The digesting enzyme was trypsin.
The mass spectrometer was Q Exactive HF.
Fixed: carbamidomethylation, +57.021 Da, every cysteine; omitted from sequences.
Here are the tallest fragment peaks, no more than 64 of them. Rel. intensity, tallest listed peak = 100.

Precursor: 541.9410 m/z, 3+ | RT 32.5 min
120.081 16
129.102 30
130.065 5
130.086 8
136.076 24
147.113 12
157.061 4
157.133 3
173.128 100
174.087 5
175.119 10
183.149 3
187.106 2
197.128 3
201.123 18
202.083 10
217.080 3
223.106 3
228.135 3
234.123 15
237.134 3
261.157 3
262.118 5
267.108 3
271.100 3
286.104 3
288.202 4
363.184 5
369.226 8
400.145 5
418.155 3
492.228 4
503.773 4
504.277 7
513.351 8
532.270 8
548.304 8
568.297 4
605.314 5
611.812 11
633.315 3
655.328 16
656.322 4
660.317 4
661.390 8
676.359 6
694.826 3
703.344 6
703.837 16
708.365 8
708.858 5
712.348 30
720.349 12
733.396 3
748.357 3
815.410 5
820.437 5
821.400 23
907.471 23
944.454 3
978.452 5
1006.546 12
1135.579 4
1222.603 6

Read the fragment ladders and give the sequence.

The 3+ precursor at m/z 541.9410 corresponds to a neutral mass of 1622.801 Da.

y series read C-terminus first; origin at water plus a proton (19.018):
y1 147.113: +128.095 = K
y3 363.184: +216.071 = a gap (could be D + T, or E + S, in either order)
y4 492.228: +129.044 = E
y5 605.314: +113.086 = L/I
y6 733.396: +128.082 = K
y7 820.437: +87.041 = S
y8 907.471: +87.034 = S
y9 1006.546: +99.075 = V
y10 1135.579: +129.033 = E
y11 1222.603: +87.024 = S
What remains between the final y ion and the whole peptide (MH+)? 401.21 = residues left unassigned

Combined: [401.21]SEVSSKLE[216.071]K. These steps give only the mass of each gap. Read L as L or I.

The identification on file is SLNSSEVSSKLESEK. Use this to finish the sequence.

401.21 Da is SLNS, whose residues add up to 401.191.
216.071 Da is SE, whose residues add up to 216.075.
Its calculated mass is 1622.800 Da, and the precursor gives 1622.801.

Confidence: confident
Explained peaks: y1-H2O = 129.102, y1-NH3 = 130.086, y1 = 147.113, a2 = 173.128, internal-NS-CO = 174.087, internal-VS = 187.106, b2 = 201.123, internal-NS = 202.083, internal-SE = 217.080, internal-LN = 228.135, y3 = 363.184, internal-NSSE = 418.155, y4 = 492.228, y9++ = 503.773, y10++ = 568.297, y5 = 605.314, y11++ = 611.812, y12++ = 655.328, y13-H2O++ = 703.344, y13-NH3++ = 703.837, y13++ = 712.348, y6 = 733.396, y7 = 820.437, y8 = 907.471, y9 = 1006.546, y10 = 1135.579, y11 = 1222.603